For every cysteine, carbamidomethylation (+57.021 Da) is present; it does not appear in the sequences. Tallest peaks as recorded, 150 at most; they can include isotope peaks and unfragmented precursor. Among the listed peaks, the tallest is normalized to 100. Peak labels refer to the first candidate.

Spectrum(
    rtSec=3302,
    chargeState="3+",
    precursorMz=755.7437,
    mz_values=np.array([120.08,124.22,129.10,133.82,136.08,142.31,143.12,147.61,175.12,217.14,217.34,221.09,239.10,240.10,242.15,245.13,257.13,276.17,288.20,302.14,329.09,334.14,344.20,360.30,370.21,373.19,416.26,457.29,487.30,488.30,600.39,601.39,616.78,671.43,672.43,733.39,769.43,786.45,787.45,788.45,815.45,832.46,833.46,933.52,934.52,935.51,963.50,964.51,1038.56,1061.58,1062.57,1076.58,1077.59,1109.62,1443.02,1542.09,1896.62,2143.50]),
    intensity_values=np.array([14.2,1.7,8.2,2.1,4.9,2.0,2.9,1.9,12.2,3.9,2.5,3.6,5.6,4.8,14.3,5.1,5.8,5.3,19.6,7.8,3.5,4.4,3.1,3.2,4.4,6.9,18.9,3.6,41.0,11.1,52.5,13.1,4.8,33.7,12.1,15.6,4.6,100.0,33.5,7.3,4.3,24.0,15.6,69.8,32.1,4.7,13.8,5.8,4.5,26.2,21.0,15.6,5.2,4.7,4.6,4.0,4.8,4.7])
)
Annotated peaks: 175.12 = y1 | 288.20 = y2 | 416.26 = y3 | 487.30 = y4 | 600.39 = y5 | 671.43 = y6 | 786.45 = y7 | 933.52 = y8 | 1061.58 = y9 | 276.17 = b2 | 733.39 = b6 | 832.46 = b7 | 963.50 = b8 | 1076.58 = b9 | 769.43 = y7-NH3 | 217.14 = int. ML-CO | 242.15 = int. LQ | 245.13 = int. ML | 257.13 = int. QQ | 334.14 = int. FN[+0.9840]A | 370.21 = int. LQQ | 373.19 = int. MLQ | 457.29 = int. LVML | 120.08 = Imm-F | 488.30 = y4 M+1 | 601.39 = y5 M+1 | 672.43 = y6 M+1 | 787.45 = y7 M+1 | 788.45 = y7 M+2 | 833.46 = b7 M+1 | 934.52 = y8 M+1 | 964.51 = b8 M+1 | 1077.59 = b9 M+1
Match: FKETNLVMLQQFN[+0.9840]ALAQLR
Match confidence: 98%
Alternatives: none close
Modified residues: deamidation on N13
Observed mass: 2264.209 Da
Residues whose order the peaks leave open: F1-K2, E3-L6

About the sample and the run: The sample derives from Homo sapiens. Digestion: trypsin. The data were collected using HCD fragmentation.